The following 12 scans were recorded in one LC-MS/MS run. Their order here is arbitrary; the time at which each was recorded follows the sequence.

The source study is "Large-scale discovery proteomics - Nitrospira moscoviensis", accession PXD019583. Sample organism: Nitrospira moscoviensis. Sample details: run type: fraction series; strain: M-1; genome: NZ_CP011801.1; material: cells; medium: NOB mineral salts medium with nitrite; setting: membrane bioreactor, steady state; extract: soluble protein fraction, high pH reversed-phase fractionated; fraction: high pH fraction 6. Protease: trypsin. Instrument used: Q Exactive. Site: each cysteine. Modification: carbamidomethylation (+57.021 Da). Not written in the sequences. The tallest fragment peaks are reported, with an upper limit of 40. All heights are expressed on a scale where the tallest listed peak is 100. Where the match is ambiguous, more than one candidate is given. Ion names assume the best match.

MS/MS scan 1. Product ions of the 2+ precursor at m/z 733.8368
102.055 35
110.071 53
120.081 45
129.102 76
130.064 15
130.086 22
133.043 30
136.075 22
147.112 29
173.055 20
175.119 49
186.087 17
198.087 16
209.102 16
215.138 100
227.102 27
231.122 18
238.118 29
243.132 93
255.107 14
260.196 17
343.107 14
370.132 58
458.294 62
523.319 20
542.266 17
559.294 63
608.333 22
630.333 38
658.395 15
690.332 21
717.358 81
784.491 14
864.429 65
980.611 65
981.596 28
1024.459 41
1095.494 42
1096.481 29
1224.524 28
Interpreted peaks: 175.119: y1 | 559.294: y4 | 630.333: y5 | 717.358: y6 | 864.429: y7 | 1024.459: y8 | 1095.494: y9 | 1224.524: y10 | 243.132: b2 | 542.266: y4-NH3 | 215.138: a2 | 102.055: imm(E) | 120.081: imm(F) | 133.043: imm(C(cam))
Top candidate: LEEACFSAPWTR (firm)
Recorded at 67.6 min

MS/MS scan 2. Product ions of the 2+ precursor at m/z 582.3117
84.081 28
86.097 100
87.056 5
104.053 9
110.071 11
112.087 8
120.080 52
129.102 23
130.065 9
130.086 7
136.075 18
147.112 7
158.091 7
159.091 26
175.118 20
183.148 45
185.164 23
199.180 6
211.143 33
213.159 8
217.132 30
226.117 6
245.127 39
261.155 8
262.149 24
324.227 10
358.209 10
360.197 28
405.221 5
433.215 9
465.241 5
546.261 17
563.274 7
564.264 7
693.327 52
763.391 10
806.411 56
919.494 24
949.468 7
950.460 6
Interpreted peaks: 175.118: y1 | 360.197: y3 | 546.261: y5 | 693.327: y6 | 806.411: y7 | 919.494: y8 | 245.127: b2 | 358.209: b3 | 158.091: y1-NH3 | 217.132: a2 | 183.148: internal-PI-CO | 211.143: internal-PI | 324.227: internal-PII | 86.097: imm(L/I) | 87.056: imm(N) | 112.087: imm(R-NH3) | 120.080: imm(F)
Top candidate: FPIIFADNAR (firm)
Recorded at 66.6 min

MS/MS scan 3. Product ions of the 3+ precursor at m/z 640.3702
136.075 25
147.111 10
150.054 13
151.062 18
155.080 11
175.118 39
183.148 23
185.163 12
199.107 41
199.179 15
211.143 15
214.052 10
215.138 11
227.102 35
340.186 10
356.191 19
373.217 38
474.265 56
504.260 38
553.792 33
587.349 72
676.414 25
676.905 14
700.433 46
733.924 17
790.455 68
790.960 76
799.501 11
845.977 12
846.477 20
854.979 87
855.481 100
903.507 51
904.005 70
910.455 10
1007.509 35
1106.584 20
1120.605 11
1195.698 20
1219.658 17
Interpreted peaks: 175.118: y1 | 373.217: y3 | 474.265: y4 | 587.349: y5 | 700.433: y6 | 799.501: y7 | 1195.698: y11 | 790.455: y14^2+ | 854.979: y15^2+ | 903.507: y16^2+ | 211.143: b2 | 340.186: b3 | 1120.605: b10 | 1219.658: b11 | 356.191: y3-NH3 | 845.977: y15-H2O^2+ | 183.148: a2 | 199.107: internal-TP | 215.138: internal-LT | 227.102: internal-PE | 790.960: y14^2+ M+1 | 846.477: y15-H2O^2+ M+1 | 855.481: y15^2+ M+1 | 904.005: y16^2+ M+1
Top candidate: LPELDRPLGEVLLTPTR (firm)
Recorded at 79.5 min

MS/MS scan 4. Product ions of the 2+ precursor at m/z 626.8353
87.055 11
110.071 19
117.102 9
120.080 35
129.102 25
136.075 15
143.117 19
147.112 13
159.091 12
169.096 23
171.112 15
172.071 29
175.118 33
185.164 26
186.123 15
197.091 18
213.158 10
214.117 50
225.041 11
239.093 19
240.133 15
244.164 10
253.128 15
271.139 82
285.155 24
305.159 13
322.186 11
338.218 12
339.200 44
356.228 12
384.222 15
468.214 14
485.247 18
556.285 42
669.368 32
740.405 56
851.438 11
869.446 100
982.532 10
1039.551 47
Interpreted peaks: 175.118: y1 | 322.186: y2 | 485.247: y3 | 556.285: y4 | 669.368: y5 | 740.405: y6 | 869.446: y7 | 982.532: y8 | 1039.551: y9 | 214.117: b2 | 271.139: b3 | 384.222: b4 | 305.159: y2-NH3 | 851.438: y7-H2O | 197.091: b2-NH3 | 253.128: b3-H2O | 186.123: a2 | 356.228: a4 | 143.117: internal-GI-CO | 171.112: internal-GI | 172.071: internal-NG | 285.155: internal-NGI | 87.055: imm(N) | 120.080: imm(F) | 136.075: imm(Y)
Top candidate: VNGIEAIAYFR (firm)
Recorded at 73.9 min

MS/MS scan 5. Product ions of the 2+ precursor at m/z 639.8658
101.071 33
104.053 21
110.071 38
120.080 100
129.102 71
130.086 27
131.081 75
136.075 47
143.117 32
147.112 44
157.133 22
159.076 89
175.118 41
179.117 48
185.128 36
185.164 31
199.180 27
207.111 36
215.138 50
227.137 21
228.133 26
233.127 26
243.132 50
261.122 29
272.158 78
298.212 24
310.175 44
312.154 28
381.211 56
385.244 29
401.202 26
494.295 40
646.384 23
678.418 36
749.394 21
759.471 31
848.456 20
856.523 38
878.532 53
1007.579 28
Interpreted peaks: 147.112: y1 | 310.175: y2 | 381.211: y3 | 494.295: y4 | 678.418: y6 | 878.532: y8 | 1007.579: y9 | 159.076: b2 | 272.158: b3 | 401.202: b4 | 129.102: y1-H2O | 130.086: y1-NH3 | 131.081: a2 | 157.133: internal-AL-CO | 185.128: internal-AL | 215.138: internal-LE-CO | 243.132: internal-LE | 298.212: internal-LAI | 385.244: internal-SLAI | 136.075: imm(Y)
Top candidate: SALESLAIIAYK (firm)
Recorded at 77.1 min

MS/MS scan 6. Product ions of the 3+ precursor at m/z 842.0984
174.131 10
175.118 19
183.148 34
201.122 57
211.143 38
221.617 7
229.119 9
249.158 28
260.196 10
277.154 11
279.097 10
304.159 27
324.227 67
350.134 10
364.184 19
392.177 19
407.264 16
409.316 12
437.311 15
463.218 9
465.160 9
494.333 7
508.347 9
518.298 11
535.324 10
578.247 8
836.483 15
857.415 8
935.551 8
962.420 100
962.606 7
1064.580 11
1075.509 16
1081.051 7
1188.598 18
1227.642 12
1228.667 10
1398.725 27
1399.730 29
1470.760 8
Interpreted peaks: 260.196: y2 | 407.264: y3 | 535.324: y4 | 836.483: y7 | 935.551: y8 | 1081.051: y18^2+ | 201.122: b2 | 364.184: b3 | 518.298: y4-NH3 | 350.134: internal-DAY | 392.177: internal-YLD | 463.218: internal-YLDA | 465.160: internal-DAYD
Top candidate: TVYLDAYDIDKYEVTTVQFLK (firm)
Likely also present: AVIPILIPMISDDER (2+, m/z 841.46): 175.118: y1 | 304.159: y2 | 494.333: b5 | 962.420: y8 | 1075.509: y9 | 1398.725: y12
Recorded at 99.4 min

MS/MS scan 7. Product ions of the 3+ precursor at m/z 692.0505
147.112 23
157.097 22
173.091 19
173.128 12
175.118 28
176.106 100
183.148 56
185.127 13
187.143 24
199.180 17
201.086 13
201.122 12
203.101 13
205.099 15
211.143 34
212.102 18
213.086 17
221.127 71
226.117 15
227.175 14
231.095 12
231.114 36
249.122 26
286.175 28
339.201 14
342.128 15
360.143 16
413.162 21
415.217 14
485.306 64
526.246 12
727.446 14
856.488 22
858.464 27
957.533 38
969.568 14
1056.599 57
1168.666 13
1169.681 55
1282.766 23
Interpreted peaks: 147.112: y1 | 485.306: y5 | 727.446: y7 | 856.488: y8 | 969.568: y9 | 1056.599: y10 | 1169.681: y11 | 1282.766: y12 | 249.122: b2 | 231.114: b2-H2O | 221.127: a2 | 226.117: internal-PGA | 286.175: internal-TAL | 339.201: internal-PGAL | 415.217: internal-ETAL
Top candidate: FTEETALILSLENKPGALK (firm)
Recorded at 79.5 min

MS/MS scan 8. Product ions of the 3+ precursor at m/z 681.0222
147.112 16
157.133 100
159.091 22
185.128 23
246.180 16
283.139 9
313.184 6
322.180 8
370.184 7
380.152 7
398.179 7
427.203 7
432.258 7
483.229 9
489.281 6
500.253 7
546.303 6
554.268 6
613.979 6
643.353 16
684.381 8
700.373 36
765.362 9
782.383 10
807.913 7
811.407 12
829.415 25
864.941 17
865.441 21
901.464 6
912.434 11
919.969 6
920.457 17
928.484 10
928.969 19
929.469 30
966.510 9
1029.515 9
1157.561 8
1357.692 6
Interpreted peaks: 147.112: y1 | 246.180: y2 | 432.258: y3 | 489.281: y4 | 546.303: y5 | 643.353: y6 | 322.180: y6^2+ | 700.373: y7 | 829.415: y8 | 928.484: y9 | 1357.692: y13 | 807.913: y15^2+ | 864.941: y16^2+ | 928.969: y17^2+ | 185.128: b2 | 313.184: b3 | 684.381: b6 | 966.510: b9 | 811.407: y8-H2O | 919.969: y17-H2O^2+ | 920.457: y17-NH3^2+ | 157.133: a2 | 283.139: internal-PGQ | 398.179: internal-PGGW | 500.253: internal-QNTR | 159.091: imm(W) | 865.441: y16^2+ M+1 | 929.469: y17^2+ M+1
Top candidate: AIQNTRPGQFVEGPGGWVK (firm)
Recorded at 57.7 min

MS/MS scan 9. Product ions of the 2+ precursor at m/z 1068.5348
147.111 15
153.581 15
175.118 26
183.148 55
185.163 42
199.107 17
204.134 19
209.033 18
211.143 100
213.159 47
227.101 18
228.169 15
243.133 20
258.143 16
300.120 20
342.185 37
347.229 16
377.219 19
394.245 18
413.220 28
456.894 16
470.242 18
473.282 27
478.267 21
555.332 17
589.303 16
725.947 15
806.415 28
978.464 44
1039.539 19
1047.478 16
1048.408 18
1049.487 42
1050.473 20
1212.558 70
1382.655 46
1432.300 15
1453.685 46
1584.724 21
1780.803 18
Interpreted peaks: 147.111: y1 | 347.229: y3 | 478.267: y4 | 806.415: y7 | 978.464: y9 | 1049.487: y10 | 1212.558: y11 | 1382.655: y13 | 1453.685: y14 | 1584.724: y15 | 213.159: b2 | 589.303: y5-NH3 | 185.163: a2 | 183.148: internal-PL-CO | 199.107: internal-EP-CO | 211.143: internal-PL | 227.101: internal-EP | 243.133: internal-LE | 342.185: internal-PLM | 413.220: internal-PLMA | 470.242: internal-PLMAG
Top candidate: VLEPLMAGIYAGDAEQMSLK (firm)
Recorded at 94.5 min

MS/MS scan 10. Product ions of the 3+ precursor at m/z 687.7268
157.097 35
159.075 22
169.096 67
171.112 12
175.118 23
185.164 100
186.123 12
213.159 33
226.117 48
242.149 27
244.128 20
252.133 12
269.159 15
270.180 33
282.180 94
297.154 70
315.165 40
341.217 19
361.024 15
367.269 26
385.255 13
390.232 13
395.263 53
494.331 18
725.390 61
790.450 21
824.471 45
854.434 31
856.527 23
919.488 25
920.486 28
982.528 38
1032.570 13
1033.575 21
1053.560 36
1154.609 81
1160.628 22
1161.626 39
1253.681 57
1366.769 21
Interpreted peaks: 175.118: y1 | 385.255: y3 | 725.390: y6 | 854.434: y7 | 982.528: y8 | 1053.560: y9 | 1154.609: y10 | 1253.681: y11 | 1366.769: y12 | 824.471: y15^2+ | 157.097: b2 | 244.128: b3 | 315.165: b4 | 226.117: b3-H2O | 297.154: b4-H2O | 159.075: internal-SA | 169.096: internal-PA | 171.112: internal-AV | 185.164: internal-LV-CO | 213.159: internal-LV | 282.180: internal-PAL | 395.263: internal-PALL | 494.331: internal-PALLV
Top candidate: GVSAVPALLVTAKEPNELPR (firm)
Recorded at 68.5 min

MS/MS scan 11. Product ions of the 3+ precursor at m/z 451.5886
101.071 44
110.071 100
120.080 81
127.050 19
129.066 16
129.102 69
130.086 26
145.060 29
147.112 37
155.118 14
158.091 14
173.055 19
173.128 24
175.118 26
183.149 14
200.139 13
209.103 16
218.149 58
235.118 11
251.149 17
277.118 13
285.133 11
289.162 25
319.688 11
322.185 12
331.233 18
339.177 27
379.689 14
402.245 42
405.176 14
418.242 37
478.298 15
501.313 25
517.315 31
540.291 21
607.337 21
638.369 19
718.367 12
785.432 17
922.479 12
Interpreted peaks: 147.112: y1 | 218.149: y2 | 331.233: y3 | 478.298: y4 | 607.337: y5 | 418.242: b4 | 517.315: b5 | 129.102: y1-H2O | 130.086: y1-NH3 | 200.139: y2-H2O | 718.367: y6-NH3 | 405.176: internal-QEF | 101.071: imm(Q) | 120.080: imm(F)
Top candidate: KFAAVTQEFIAK (firm)
Likely also present: DGGQTVAHLHFHVLGGR (4+, m/z 450.98): 173.055: b2 | 175.118: y1 | 289.162: y3 | 402.245: y4 | 501.313: y5 | 638.369: y6 | 785.432: y7
Recorded at 44.7 min

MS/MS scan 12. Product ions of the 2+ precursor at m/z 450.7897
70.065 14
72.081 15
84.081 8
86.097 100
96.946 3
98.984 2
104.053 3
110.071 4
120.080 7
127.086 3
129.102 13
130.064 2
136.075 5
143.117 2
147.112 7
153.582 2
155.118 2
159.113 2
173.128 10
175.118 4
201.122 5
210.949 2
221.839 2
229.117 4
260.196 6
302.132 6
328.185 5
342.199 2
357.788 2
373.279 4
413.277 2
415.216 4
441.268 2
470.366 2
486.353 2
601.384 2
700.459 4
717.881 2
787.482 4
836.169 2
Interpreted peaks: 147.112: y1 | 260.196: y2 | 373.279: y3 | 601.384: y5 | 700.459: y6 | 787.482: y7 | 201.122: b2 | 415.216: b4 | 129.102: y1-H2O | 173.128: a2 | 229.117: internal-DL | 302.132: internal-SVD | 328.185: internal-VDL | 342.199: internal-DLL | 441.268: internal-VDLL | 72.081: imm(V) | 84.081: imm(K-NH3) | 86.097: imm(L/I)
Top candidate: LSVDLLIK (firm)
Recorded at 63.5 min